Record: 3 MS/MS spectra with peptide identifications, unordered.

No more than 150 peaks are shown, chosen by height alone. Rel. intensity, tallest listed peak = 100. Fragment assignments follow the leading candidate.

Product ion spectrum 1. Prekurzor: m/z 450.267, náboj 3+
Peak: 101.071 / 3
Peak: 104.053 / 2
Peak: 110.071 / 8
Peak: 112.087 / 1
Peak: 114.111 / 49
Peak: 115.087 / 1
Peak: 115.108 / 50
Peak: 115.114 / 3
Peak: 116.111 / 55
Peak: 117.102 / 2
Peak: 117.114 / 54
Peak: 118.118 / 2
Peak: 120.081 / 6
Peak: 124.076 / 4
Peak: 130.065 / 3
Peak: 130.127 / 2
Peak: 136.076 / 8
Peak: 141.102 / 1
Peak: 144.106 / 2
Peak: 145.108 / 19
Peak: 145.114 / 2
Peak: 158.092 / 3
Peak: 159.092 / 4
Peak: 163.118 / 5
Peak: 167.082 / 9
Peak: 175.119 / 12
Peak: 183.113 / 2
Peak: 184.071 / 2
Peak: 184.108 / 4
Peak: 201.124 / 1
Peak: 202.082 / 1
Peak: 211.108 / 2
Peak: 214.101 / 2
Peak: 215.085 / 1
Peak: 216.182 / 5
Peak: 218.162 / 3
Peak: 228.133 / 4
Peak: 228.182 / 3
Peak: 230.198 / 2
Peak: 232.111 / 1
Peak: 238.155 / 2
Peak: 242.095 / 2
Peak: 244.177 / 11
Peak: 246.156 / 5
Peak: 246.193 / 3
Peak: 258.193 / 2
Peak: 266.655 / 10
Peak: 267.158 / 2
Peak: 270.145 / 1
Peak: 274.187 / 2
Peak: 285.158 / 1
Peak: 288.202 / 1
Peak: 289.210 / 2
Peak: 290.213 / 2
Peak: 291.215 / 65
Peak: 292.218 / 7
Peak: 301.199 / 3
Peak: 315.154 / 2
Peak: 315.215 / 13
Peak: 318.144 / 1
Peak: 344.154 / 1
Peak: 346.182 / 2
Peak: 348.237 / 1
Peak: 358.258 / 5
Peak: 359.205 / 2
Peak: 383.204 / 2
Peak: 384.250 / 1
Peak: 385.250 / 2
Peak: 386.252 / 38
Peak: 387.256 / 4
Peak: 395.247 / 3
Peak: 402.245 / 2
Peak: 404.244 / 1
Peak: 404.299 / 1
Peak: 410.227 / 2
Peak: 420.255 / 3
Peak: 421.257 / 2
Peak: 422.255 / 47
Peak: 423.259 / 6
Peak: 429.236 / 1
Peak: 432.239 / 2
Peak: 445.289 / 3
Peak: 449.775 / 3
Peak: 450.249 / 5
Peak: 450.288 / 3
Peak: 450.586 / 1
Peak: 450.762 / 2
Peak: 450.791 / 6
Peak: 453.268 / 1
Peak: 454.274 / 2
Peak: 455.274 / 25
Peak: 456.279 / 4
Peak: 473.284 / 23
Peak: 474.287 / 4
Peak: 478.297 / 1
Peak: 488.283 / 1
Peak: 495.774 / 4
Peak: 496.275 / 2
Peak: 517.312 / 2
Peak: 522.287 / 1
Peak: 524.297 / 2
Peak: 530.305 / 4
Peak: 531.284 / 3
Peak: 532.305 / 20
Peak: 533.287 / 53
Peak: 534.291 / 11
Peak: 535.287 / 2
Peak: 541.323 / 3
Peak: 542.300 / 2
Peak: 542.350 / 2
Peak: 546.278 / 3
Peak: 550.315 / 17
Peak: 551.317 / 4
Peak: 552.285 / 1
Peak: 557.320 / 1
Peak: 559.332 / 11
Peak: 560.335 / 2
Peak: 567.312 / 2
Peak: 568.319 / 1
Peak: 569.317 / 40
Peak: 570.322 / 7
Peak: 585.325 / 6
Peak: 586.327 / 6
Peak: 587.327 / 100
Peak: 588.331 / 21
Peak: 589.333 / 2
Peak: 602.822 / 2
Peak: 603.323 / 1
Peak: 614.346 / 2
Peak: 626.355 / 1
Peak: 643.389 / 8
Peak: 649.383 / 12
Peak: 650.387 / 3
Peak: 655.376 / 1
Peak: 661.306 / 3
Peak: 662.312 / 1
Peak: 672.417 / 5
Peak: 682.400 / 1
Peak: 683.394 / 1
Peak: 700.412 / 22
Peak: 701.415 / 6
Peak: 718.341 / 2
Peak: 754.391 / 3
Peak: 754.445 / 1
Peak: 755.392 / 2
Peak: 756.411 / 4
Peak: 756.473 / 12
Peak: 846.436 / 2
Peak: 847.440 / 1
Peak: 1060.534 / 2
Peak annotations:
- 101.071: immonium Q
- 104.053: immonium M
- 114.111: reporter ion
- 115.108: reporter ion
- 115.114: reporter ion
- 116.111: reporter ion
- 117.102: reporter ion
- 117.114: reporter ion
- 118.118: reporter ion+i
- 145.108: tag ion
- 184.071: int SN-H2O
- 202.082: int SN
- 216.182: a1
- 228.133: int NI
- 244.177: b1
- 274.187: y1-NH3
- 291.215: y1
- 292.218: y1+i
- 315.215: b2
- 344.154: int AASN
- 358.258: a3
- 386.252: b3
- 387.256: b3+i
- 404.244: y2-H2O
- 422.255: y2
- 423.259: y2+i
- 445.289: a4
- 455.274: b4-H2O
- 456.279: b4-H2O+i
- 473.284: b4
- 474.287: b4+i
- 532.305: y3-H2O
- 533.287: y3-NH3
- 534.291: y3-NH3+i
- 550.315: y3
- 551.317: y3+i
- 559.332: a5
- 560.335: a5+i
- 569.317: b5-H2O
- 570.322: b5-H2O+i
- 587.327: b5
- 588.331: b5+i
- 589.333: b5+2i
- 649.383: y4
- 650.387: y4+i
- 672.417: a6
- 682.400: b6-H2O
- 700.412: b6
- 701.415: b6+i
Best hit: (+144.10)-VAASNIVQMK(+144.10) (confidence 0.99)
Explained intensity: 75%
Backbone bonds with an ion: 9 of 9
Taxon: Mus musculus

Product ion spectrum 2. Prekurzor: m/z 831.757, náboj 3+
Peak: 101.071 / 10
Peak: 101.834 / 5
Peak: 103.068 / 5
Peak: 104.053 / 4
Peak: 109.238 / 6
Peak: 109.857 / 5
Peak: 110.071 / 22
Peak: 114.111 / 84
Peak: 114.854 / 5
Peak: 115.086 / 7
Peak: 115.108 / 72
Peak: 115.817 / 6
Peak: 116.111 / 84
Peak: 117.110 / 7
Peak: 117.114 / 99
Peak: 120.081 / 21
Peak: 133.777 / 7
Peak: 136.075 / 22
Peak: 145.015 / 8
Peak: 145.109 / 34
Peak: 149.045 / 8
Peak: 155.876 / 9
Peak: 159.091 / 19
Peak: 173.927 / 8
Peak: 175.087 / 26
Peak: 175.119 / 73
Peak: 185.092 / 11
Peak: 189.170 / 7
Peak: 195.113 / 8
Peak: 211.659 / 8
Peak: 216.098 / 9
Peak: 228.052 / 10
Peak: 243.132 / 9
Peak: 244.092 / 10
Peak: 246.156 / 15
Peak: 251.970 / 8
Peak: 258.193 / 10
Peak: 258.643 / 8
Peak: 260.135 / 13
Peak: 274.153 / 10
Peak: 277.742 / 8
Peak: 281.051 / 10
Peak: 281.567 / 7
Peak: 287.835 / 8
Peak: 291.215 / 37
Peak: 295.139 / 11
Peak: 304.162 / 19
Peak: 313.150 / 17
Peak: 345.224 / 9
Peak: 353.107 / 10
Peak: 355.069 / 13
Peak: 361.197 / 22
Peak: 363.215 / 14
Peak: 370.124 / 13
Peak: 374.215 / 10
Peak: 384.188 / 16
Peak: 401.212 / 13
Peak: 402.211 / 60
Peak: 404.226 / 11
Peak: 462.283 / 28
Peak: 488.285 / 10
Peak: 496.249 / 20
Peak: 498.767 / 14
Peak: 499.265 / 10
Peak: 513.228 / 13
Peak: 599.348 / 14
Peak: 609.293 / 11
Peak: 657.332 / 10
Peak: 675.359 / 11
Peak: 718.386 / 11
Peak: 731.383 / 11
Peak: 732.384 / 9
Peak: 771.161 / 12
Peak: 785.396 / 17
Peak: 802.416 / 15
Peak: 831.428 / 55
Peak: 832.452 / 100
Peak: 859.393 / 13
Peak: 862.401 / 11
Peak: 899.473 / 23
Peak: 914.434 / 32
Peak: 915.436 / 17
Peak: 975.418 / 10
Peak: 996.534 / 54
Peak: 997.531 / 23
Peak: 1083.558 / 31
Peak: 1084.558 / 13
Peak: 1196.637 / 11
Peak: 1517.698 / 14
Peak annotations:
- 101.071: immonium Q
- 114.111: reporter ion
- 115.108: reporter ion
- 116.111: reporter ion
- 117.110: reporter ion
- 117.114: reporter ion
- 145.109: tag ion
- 159.091: immonium W
- 175.119: y1
- 260.135: b1
- 295.139: int PSQ-H2O
- 313.150: int PSQ
- 361.197: y2
- 374.215: a3
- 384.188: int PASQ
- 402.211: b3
- 498.767: y9²⁺
- 499.265: y9²⁺+i
- 513.228: int PASQE
- 657.332: b6
- 731.383: y6
- 732.384: y6+i
- 785.396: b7
- 802.416: y7
- 899.473: y8
- 914.434: b8
- 915.436: b8+i
- 996.534: y9
- 997.531: y9+i
- 1083.558: y10
- 1084.558: y10+i
- 1196.637: y11
Best hit: (+144.10)-DAAPASQEPSQALSPPAGLAEWR (confidence 0.99)
Explained intensity: 54%
Backbone bonds with an ion: 13 of 22
Taxon: Mus musculus

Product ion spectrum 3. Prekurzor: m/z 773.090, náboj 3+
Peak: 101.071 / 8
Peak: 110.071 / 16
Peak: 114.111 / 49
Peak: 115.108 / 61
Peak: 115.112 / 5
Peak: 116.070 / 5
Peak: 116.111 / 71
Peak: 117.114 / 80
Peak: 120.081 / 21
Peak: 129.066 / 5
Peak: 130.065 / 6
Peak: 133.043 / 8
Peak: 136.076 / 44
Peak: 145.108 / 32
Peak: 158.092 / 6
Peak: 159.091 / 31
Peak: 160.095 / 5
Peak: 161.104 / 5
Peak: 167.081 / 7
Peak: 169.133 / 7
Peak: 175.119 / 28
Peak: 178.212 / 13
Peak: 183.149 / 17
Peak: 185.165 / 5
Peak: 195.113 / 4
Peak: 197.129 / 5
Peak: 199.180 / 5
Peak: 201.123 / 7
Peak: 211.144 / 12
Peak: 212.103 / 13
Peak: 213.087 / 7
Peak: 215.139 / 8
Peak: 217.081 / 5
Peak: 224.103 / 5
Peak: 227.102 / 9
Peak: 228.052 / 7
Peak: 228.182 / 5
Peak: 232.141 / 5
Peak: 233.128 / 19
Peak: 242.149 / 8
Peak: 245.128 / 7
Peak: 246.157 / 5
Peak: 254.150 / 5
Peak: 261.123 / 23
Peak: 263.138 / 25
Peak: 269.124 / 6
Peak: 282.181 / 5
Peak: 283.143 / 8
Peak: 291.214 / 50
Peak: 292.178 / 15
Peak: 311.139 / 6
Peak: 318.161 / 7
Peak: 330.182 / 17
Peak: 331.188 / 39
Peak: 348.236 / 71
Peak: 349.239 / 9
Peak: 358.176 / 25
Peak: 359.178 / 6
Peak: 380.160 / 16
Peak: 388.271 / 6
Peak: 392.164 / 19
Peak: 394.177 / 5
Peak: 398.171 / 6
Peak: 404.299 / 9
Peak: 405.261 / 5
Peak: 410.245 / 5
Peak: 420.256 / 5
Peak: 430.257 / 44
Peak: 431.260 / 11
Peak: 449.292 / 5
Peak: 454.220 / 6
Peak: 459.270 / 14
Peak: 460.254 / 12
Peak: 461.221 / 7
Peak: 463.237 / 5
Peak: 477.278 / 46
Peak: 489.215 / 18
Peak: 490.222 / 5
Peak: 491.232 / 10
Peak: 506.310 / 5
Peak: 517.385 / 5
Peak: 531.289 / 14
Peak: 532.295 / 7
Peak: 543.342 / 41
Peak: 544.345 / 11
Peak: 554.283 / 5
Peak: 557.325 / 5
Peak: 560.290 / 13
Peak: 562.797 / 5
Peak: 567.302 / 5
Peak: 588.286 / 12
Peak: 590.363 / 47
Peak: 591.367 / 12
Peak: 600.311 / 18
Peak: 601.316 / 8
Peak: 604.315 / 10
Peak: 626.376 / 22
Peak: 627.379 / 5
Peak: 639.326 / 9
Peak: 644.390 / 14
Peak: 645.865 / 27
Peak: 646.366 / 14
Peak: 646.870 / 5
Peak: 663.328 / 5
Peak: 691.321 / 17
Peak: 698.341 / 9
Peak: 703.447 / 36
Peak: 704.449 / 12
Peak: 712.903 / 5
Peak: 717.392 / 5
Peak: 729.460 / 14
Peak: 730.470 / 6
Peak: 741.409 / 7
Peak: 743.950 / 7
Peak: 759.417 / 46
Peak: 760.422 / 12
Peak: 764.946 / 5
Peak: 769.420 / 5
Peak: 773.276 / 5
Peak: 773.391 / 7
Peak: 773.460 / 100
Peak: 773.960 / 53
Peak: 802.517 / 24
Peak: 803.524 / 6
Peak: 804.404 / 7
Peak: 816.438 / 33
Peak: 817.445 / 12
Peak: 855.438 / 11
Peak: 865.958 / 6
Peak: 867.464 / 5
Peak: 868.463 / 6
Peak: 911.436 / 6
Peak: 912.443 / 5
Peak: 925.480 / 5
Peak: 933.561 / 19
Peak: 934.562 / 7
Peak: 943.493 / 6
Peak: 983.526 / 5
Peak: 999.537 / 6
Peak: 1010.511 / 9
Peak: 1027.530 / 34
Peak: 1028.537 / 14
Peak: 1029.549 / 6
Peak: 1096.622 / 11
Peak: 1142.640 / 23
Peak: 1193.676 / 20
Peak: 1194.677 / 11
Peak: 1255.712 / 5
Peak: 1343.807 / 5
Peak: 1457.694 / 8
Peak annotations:
- 114.111: reporter ion
- 115.108: reporter ion
- 115.112: reporter ion
- 116.111: reporter ion
- 117.114: reporter ion
- 136.076: immonium Y
- 145.108: tag ion
- 159.091: immonium W
- 160.095: immonium W+i
- 195.113: int PP
- 197.129: int LT-H2O
- 212.103: int PN
- 215.139: int LT
- 217.081: int TD
- 233.128: int PY-CO
- 261.123: int PY
- 269.124: int GPN
- 291.214: y1
- 331.188: b1
- 348.236: y2
- 349.239: y2+i
- 358.176: int PPY
- 359.178: int PPY+i
- 392.164: int PYM
- 394.177: int YMV
- 430.257: b2
- 431.260: b2+i
- 459.270: y3-H2O
- 460.254: y3-NH3
- 477.278: y3
- 489.215: int PPYM
- 490.222: int PPYM+i
- 491.232: int PYMV
- 543.342: b3
- 544.345: b3+i
- 588.286: int PPYMV
- 590.363: y4
- 591.367: y4+i
- 604.315: int PYMVL
- 626.376: b4-H2O
- 627.379: b4-H2O+i
- 644.390: b4
- 645.865: y10²⁺
- 646.366: y10²⁺+i
- 646.870: y10²⁺+2i
- 703.447: y5
- 704.449: y5+i
- 741.409: b5-H2O
- 759.417: b5
- 760.422: b5+i
- 802.517: y6
- 803.524: y6+i
- 816.438: b6
- 817.445: b6+i
- 933.561: y7
- 934.562: y7+i
- 999.537: a8
- 1010.511: b8-NH3
- 1027.530: b8
- 1028.537: b8+i
- 1029.549: b8+2i
- 1096.622: y8
- 1193.676: y9
- 1194.677: y9+i
Best hit: (+144.10)-WVLTDGPNPPYMVLLEGK(+144.10) (confidence 0.99)
Explained intensity: 62%
Backbone bonds with an ion: 16 of 17
Taxon: Mus musculus

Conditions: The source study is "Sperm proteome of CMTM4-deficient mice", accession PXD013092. Sample species: Mus musculus. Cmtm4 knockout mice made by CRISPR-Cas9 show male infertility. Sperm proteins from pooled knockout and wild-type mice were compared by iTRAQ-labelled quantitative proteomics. Experimental condition: material: sperm; itraq mix: Cmtm4 knockout and wild type. Digestion: trypsin. MS used: Q Exactive.